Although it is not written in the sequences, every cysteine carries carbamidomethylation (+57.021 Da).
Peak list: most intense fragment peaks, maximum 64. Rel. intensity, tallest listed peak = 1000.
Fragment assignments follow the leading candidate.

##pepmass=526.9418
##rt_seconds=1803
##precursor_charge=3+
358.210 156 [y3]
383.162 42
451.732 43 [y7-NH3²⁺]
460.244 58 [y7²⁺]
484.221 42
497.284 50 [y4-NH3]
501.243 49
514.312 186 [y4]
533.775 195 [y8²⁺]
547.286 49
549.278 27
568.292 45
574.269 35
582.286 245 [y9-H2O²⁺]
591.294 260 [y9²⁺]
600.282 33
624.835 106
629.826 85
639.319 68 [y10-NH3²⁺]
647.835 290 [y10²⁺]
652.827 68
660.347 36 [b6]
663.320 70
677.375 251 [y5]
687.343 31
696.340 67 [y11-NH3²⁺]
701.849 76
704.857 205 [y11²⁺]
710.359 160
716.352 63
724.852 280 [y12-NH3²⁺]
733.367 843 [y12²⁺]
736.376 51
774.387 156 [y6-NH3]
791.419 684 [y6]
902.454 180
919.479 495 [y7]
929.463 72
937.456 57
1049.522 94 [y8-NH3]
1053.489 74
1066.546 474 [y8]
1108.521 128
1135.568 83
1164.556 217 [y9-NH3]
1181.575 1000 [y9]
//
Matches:
  IGNLS(+27.99)FQNYRPNK - 90%
Chemical formula: C70H107N21O21; Theoretical neutral mass: 1577.7950 Da; Bond coverage: 10 of 12; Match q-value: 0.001; Stretches of unproven order: P11-K13

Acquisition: Source organism: Arabidopsis thaliana. Recorded for this sample: strain: Col-0; time: 2.5 weeks growth; medium: soil, 16 hour photoperiod. Proteins were subjected to digestion with trypsin. MS/MS acquired on Q Exactive.